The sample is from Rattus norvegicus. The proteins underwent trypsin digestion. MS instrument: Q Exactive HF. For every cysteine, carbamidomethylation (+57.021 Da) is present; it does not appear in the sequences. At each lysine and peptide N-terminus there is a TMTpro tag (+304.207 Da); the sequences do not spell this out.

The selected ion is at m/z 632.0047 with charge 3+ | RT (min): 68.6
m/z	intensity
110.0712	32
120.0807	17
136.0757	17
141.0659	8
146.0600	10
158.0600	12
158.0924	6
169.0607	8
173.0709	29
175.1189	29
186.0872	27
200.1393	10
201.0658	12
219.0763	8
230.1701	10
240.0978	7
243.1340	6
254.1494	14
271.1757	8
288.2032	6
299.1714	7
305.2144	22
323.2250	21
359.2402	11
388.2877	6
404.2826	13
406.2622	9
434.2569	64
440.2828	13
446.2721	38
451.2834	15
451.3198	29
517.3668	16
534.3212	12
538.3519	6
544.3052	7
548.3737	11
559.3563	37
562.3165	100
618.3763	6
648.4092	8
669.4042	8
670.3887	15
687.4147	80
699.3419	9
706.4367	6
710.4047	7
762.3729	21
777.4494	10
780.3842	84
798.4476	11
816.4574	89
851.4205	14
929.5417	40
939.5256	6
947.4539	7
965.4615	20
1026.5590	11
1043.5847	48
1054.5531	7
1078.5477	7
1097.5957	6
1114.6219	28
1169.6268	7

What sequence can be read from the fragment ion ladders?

A neutral mass of 1892.992 Da follows from the precursor at m/z 632.0047 with charge 3+.

y ladder, read from the C-terminal end, beginning with water plus a proton (19.018):
y1 175.1189: +156.1011 = R
y2 288.2032: +113.0843 = L/I
y3 359.2402: +71.0370 = A
y4 446.2721: +87.0319 = S
y5 559.3563: +113.0842 = L/I
y6 687.4147: +128.0584 = Q
y7 816.4574: +129.0427 = E
y8 929.5417: +113.0843 = L/I
y9 1043.5847: +114.0430 = N
y10 1114.6219: +71.0372 = A
Difference between MH+ and the last y ion: 779.38 = a gap, left open

From the N-terminus, the b series, with one proton (1.007) as its origin:
b1 434.2569: +433.2496 = E with the terminal +304.21
b2 562.3165: +128.0596 = Q
b(n) 780.3842: +218.0677 = a gap (could be A + M(+15.99), or M + S, in either order)
b(n) 851.4205: +71.0363 = A
b(n) 965.4615: +114.0410 = N
b(n) 1078.5477: +113.0862 = L/I

Putting the steps together: EQ<218.0677>ANLEQLSALR. This is not a full sequence. L = Leu or Ile.

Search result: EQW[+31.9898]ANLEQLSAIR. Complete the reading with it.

W[+31.9898] accounts for the 218.0677 gap (calc. 218.069).
Its calculated mass is 1892.992 Da, and the precursor gives 1892.992.

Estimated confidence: very likely, 90%
Peak identities: 562.3165: b2, 816.4574: y7, 780.3842: b3, 687.4147: y6, 434.2569: b1, 1043.5847: y9, 929.5417: y8, 446.2721: y4, 559.3563: y5, 175.1189: y1, 1114.6219: y10, 186.0872: internal-AN, 305.2144: cleaved tag, 762.3729: b3-H2O, 965.4615: b5, 670.3887: y6-NH3, 851.4205: b4, 534.3212: a2, 798.4476: y7-H2O, 1026.5590: y9-NH3, 359.2402: y3, 406.2622: a1, 669.4042: y6-H2O, 271.1757: y2-NH3, 544.3052: b2-H2O, 1078.5477: b6, 299.1714: internal-ANL, 947.4539: b5-H2O, 1097.5957: y10-NH3, 158.0924: y1-NH3, 288.2032: y2, 243.1340: internal-LE